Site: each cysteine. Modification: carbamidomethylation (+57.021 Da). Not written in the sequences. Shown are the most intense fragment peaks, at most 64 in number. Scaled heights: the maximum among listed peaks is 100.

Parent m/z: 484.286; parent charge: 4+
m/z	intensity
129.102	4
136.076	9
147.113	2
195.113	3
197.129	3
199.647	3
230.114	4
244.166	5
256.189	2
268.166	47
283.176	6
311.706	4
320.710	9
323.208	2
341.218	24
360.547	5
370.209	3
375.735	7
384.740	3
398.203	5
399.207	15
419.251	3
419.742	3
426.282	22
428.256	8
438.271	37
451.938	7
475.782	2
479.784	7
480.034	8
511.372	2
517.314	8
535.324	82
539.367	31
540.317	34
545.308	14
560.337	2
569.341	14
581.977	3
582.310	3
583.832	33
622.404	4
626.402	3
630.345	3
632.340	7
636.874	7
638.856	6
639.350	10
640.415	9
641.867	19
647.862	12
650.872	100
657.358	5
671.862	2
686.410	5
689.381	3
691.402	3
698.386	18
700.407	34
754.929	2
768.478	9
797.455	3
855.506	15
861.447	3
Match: ARVVITQSPGKYVPPPPK
Estimated confidence: 99%
Mods: none; Molecular formula: C90H148N24O23; Calculated mass: 1933.1149 Da; Explained intensity: 89%; Order taken from the database: A1-V4, P9-K11
Marked peaks: [(147.113, "y1"), (244.166, "y2"), (341.218, "y3"), (438.271, "y4"), (535.324, "y5"), (268.166, "y5++"), (797.455, "y7"), (540.317, "y10++"), (360.547, "y10+++"), (583.832, "y11++"), (647.862, "y12++"), (698.386, "y13++"), (754.929, "y14++"), (426.282, "b4"), (539.367, "b5"), (640.415, "b6"), (320.710, "b6++"), (768.478, "b7"), (384.740, "b7++"), (855.506, "b8"), (428.256, "b8++"), (569.341, "b11++"), (650.872, "b12++"), (700.407, "b13++"), (129.102, "y1-H2O"), (323.208, "y3-H2O"), (638.856, "y12-H2O++"), (639.350, "y12-NH3++"), (689.381, "y13-H2O++"), (622.404, "b6-H2O"), (311.706, "b6-H2O++"), (375.735, "b7-H2O++"), (419.251, "b8-H2O++"), (419.742, "b8-NH3++"), (560.337, "b11-H2O++"), (641.867, "b12-H2O++"), (691.402, "b13-H2O++"), (511.372, "a5"), (479.784, "precursor-H2O++++"), (480.034, "precursor-NH3++++"), (195.113, "internal PP"), (197.129, "internal VP"), (230.114, "internal TQ"), (283.176, "internal PGK"), (370.209, "internal SPGK"), (545.308, "internal PGKYV"), (136.076, "immonium Y")]

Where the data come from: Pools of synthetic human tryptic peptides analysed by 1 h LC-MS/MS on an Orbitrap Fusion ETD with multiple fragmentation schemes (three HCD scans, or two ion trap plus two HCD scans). Precursors were fragmented using HCD. Origin: chemical peptide synthesis.